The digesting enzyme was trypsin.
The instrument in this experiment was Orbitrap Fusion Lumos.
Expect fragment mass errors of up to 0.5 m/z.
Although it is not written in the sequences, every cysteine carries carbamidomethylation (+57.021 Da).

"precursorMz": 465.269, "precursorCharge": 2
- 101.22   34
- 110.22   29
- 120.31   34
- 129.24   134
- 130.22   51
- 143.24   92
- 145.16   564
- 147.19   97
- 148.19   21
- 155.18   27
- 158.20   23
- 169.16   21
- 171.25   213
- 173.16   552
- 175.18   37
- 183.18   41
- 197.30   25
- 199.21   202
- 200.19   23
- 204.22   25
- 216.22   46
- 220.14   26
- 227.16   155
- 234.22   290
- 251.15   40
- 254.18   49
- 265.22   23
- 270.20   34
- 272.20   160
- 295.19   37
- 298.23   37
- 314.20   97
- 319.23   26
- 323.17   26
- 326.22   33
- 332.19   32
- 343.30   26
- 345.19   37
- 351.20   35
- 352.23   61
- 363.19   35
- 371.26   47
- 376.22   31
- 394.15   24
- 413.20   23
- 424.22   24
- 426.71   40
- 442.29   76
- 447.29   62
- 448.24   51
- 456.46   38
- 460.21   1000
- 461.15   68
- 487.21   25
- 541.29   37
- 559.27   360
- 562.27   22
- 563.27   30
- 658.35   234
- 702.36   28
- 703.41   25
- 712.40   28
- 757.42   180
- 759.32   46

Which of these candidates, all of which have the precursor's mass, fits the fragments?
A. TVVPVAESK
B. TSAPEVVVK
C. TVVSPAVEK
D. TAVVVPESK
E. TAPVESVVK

(D)
Compare the matched b and y ions: 3 for A, 3 for B, 2 for C, 10 for D and 6 for E.

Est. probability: 99%
Assigned peaks: 147.19 -> y1; 234.22 -> y2; 363.19 -> y3; 460.21 -> y4; 559.27 -> y5; 658.35 -> y6; 757.42 -> y7; 173.16 -> b2; 272.20 -> b3; 371.26 -> b4; 129.24 -> y1-18; 345.19 -> y3-18; 541.29 -> y5-18; 155.18 -> b2-18; 254.18 -> b3-18; 145.16 -> a2; 343.30 -> a4; 461.15 -> y4+i